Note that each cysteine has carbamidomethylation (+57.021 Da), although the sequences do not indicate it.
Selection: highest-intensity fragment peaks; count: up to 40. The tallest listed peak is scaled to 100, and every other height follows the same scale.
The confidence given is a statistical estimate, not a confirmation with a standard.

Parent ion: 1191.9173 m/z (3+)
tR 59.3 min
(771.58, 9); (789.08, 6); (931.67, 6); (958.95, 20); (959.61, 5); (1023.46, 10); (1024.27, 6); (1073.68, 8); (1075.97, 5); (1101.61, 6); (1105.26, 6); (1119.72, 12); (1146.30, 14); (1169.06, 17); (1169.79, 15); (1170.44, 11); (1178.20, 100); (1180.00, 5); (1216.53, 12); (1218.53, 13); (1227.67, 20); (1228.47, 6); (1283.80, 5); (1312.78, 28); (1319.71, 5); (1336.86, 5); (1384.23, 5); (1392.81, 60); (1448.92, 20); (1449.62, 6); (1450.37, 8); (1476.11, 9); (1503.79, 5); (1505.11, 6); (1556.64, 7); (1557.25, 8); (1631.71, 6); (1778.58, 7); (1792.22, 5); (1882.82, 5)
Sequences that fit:
1. YAILSQLCGLVPIVEPEVM(ox)IDGTHDIETCQR at M+1 [90%]
Mods: oxidation on M19
Monoisotopic mass: 3571.7361 Da
Matched intensity: 68%
Protein: Fructose-bisphosphate aldolase, glycosomal (ALD, P07752)
Location: 184-214
Taxon: Trypanosoma brucei
Residues the ladder does not order: Y1-I3, S5-Q6, G9-L10, P12-V14, P16-E17, V18-D21, G22-R31
Peaks accounted for:
(771.58, 9) [b7-H2O]; (789.08, 6) [?]; (931.67, 6) [?]; (958.95, 20) [y16²⁺]; (959.61, 5) [?]; (1023.46, 10) [y17²⁺]; (1024.27, 6) [?]; (1073.68, 8) [?]; (1075.97, 5) [y28³⁺]; (1101.61, 6) [b10-H2O]; (1105.26, 6) [?]; (1119.72, 12) [b10]; (1146.30, 14) [?]; (1169.06, 17) [y20-H2O²⁺]; (1169.79, 15) [?]; (1170.44, 11) [?]; (1178.20, 100) [y20²⁺]; (1180.00, 5) [?]; (1216.53, 12) [y10]; (1218.53, 13) [b11]; (1227.67, 20) [y21²⁺]; (1228.47, 6) [?]; (1283.80, 5) [?]; (1312.78, 28) [y23²⁺]; (1319.71, 5) [?]; (1336.86, 5) [?]; (1384.23, 5) [?]; (1392.81, 60) [y24²⁺]; (1448.92, 20) [y25²⁺]; (1449.62, 6) [?]; (1450.37, 8) [?]; (1476.11, 9) [?]; (1503.79, 5) [?]; (1505.11, 6) [?]; (1556.64, 7) [y27²⁺]; (1557.25, 8) [?]; (1631.71, 6) [?]; (1778.58, 7) [?]; (1792.22, 5) [?]; (1882.82, 5) [b17]

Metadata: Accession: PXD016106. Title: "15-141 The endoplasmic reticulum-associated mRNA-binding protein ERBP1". The sample is from Trypanosoma brucei. Tandem affinity purification of TAP-ERBP1 (IgG sepharose, TEV cleavage, calmodulin column, EGTA elution) from bloodstream-form T. brucei; co-purifying proteins analysed by LC-MS on an LTQ Orbitrap; label-free quantification. The sample: material: bloodstream-form cells, affinity-purified protein complexes; extract: tandem affinity purification eluate. Digestion was done with trypsin. Mass spectrometer: LTQ Orbitrap. Fragmentation method: CID. Fragment m/z values are accurate only to about 0.5.